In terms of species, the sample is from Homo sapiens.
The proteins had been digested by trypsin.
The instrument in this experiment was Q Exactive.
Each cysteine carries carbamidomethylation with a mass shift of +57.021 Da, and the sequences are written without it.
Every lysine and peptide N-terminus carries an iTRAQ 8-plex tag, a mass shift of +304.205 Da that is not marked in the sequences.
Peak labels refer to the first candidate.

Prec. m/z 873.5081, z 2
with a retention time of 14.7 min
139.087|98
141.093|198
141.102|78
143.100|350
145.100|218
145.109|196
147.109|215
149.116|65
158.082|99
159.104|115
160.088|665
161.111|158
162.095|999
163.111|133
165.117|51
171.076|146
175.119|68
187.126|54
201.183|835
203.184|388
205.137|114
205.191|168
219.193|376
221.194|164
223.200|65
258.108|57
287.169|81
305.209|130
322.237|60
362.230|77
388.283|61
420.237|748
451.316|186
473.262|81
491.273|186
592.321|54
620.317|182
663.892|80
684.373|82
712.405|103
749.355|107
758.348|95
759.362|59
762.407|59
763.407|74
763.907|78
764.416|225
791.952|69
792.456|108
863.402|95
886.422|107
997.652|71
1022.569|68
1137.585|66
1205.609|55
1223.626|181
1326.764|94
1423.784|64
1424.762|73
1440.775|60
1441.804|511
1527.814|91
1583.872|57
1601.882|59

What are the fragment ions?
451.316 = y(1) | 997.652 = y(3) | 1326.764 = y(6) | 663.892 = y(6) 2+ | 420.237 = b(1) | 491.273 = b(2) | 620.317 = b(3) | 749.355 = b(4) | 863.402 = b(5) | 473.262 = b(2)-H2O | 592.321 = a(3) | 305.209 = cleaved tag

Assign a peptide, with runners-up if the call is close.
DAEENKK, firm

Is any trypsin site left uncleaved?
Missed after K6; count 1.